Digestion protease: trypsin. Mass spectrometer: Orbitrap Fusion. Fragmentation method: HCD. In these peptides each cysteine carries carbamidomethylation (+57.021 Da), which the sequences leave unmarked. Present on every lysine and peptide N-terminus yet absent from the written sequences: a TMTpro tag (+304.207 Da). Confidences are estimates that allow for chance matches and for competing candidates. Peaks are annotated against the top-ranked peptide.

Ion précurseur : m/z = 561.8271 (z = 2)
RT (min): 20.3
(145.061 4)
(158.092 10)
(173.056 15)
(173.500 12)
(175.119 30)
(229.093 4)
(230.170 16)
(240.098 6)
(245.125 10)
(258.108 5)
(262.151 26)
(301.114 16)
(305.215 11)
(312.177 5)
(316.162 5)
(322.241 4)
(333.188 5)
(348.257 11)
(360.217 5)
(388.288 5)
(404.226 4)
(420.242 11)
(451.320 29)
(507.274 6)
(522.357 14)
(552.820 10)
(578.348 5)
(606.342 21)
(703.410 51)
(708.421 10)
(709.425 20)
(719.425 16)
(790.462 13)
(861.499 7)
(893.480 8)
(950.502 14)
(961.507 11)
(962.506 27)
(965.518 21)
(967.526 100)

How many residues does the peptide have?
Length: 8 residues.

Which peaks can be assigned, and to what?
y1: 175.119
y2: 262.151
y3: 333.188
y4: 404.226
y7: 703.410
b1: 420.242
b2: 507.274
b3: 606.342
b4: 719.425
b5: 790.462
b6: 861.499
y1-NH3: 158.092
y2-NH3: 245.125
y3-NH3: 316.162
a3: 578.348
parent-H2O^2: 552.820
tag ion: 305.215

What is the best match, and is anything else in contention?
DSVLAASR
Probability: 99%

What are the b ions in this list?
b1, b2, b3, b4, b5 and b6.